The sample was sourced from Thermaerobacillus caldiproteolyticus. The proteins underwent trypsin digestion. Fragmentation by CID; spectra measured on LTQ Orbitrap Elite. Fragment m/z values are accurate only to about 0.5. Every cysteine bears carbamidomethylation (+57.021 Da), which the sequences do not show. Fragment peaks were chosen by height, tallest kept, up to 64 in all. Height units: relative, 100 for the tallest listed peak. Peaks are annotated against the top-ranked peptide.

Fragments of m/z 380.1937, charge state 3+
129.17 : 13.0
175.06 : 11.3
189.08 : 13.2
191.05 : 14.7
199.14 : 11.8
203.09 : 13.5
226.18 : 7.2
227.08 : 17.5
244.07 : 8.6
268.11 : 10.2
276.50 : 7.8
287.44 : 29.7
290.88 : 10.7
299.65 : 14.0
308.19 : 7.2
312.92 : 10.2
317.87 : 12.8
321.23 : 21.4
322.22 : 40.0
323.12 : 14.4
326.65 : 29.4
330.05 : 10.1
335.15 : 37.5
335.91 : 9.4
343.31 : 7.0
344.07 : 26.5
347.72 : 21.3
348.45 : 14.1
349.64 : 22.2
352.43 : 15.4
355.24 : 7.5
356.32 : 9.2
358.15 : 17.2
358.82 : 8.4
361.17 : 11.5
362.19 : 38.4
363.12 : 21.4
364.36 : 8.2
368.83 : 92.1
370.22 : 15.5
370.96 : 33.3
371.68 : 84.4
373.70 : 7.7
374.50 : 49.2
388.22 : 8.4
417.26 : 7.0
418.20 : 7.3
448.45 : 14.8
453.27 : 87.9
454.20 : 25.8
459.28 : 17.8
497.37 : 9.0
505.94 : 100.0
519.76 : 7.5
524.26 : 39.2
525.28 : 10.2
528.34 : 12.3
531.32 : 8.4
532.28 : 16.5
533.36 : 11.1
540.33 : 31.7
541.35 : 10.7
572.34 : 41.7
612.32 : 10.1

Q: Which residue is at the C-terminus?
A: Arginine [R].

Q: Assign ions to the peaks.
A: 175.06 -> y1 +R | 322.22 -> y2 +F | 453.27 -> y3 +M | 524.26 -> y4 +A | 448.45 -> y7 2+ +KNE | 505.94 -> y8 2+ +D | 308.19 -> b5 2+ | 226.18 -> b2-H2O | 355.24 -> b3-NH3 | 374.50 -> prec-H2O 3+ | 454.20 -> y3 isotope | 525.28 -> y4 isotope

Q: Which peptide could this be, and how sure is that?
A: KDKNEAMFR
Estimated confidence: confident, 99%

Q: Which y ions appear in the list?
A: y1, y2, y3, y4, y7 and y8.